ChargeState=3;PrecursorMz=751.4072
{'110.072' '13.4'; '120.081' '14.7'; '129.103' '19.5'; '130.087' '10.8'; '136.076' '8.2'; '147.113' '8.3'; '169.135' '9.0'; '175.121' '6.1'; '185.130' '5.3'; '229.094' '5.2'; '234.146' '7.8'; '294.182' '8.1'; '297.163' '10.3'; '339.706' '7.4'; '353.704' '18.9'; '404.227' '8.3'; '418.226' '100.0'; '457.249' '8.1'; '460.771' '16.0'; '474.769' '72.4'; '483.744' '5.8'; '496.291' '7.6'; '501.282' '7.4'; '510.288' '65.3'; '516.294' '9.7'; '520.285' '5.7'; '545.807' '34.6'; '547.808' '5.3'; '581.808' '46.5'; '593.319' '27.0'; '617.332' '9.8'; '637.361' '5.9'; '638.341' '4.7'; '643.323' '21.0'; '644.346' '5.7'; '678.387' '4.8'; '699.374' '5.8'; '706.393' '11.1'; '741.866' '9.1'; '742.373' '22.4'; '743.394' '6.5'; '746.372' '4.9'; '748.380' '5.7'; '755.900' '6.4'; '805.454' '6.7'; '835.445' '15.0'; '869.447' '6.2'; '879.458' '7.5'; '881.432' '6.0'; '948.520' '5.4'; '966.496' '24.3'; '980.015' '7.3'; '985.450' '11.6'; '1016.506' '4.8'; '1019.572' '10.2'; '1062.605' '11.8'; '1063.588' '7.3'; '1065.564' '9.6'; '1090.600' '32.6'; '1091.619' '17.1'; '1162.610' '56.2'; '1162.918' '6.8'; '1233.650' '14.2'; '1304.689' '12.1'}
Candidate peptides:
  ERLGHIELAAPVSHVWYFK, near certain, 98%
Modifications: none
Elemental formula: C107H158N28O26
Bonds covered: 14 of 18
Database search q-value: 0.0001
From protein: DNA-directed RNA polymerase subunit beta' (rpoC, A0A1M6LZ86)
Location: 90-108
Observed mass: 2251.200 Da
Residues the ladder does not order: E1-H5
Peak annotations: y1 = 147.11, y2 = 294.18, y3 = 457.25, y4 = 643.32, y6 = 879.46, y7 = 966.50, y7²⁺ = 483.74, y8 = 1065.56, y9 = 1162.61, y9²⁺ = 581.81, y10 = 1233.65, y10²⁺ = 617.33, y11 = 1304.69, b5 = 593.32, b5²⁺ = 297.16, b6 = 706.39, b6²⁺ = 353.70, b7 = 835.45, b7²⁺ = 418.23, b8 = 948.52, b8²⁺ = 474.77, b9 = 1019.57, b9²⁺ = 510.29, b10 = 1090.60, b10²⁺ = 545.81, b14²⁺ = 755.90, b15²⁺ = 805.45, b17²⁺ = 980.02, y1-H2O = 129.10, y1-NH3 = 130.09, b9-H2O²⁺ = 501.28, b13-H2O²⁺ = 678.39, a10 = 1062.61, LA internal = 185.13, H immonium = 110.07, F immonium = 120.08, Y immonium = 136.08

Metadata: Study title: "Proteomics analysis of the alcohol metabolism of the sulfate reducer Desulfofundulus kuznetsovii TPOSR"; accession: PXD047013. The sample was sourced from Desulfofundulus sp. TPOSR. Recorded for this sample: strain: TPOSR (DSM 110707); genome: GCF_011393055.1; material: cells; treatment: lactate (20 mM) as electron donor; time: mid-exponential phase. For digestion, trypsin was used. Peptides were fragmented with HCD and the spectra were recorded on Orbitrap Exploris 480.